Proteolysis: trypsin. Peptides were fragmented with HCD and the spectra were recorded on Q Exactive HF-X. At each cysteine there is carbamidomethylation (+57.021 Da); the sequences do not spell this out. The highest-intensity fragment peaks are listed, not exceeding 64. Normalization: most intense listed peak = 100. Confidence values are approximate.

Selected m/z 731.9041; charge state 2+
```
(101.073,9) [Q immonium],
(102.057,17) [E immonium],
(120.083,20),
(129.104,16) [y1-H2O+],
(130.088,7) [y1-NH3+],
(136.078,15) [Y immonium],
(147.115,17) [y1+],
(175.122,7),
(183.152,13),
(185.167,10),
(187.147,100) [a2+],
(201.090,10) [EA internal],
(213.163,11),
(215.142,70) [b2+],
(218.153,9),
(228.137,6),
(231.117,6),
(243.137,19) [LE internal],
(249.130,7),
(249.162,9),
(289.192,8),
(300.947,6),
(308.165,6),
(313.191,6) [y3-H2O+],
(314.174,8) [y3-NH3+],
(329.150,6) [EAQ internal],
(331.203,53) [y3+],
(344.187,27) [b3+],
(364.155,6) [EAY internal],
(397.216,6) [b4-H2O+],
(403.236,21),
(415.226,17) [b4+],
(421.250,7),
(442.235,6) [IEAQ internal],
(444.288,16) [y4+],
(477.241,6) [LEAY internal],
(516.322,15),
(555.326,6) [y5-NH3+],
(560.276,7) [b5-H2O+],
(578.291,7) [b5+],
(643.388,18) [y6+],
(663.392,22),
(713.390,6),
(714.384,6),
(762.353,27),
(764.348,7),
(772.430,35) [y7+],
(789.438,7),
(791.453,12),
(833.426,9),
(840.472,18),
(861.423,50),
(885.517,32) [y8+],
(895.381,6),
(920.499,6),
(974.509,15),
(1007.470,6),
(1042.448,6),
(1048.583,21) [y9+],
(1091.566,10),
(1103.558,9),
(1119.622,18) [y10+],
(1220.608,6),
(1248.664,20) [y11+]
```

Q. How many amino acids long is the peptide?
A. 13 residues.

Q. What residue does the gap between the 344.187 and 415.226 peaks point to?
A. They sit 71.039 apart, and that matches alanine (A) (residue mass 71.037).

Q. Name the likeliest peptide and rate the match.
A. TLEAYIEAQLPSK
Assignment confidence: 99%

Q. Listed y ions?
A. y1, y3, y4, y6, y7, y8, y9, y10 and y11.

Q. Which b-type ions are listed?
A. b2, b3, b4 and b5.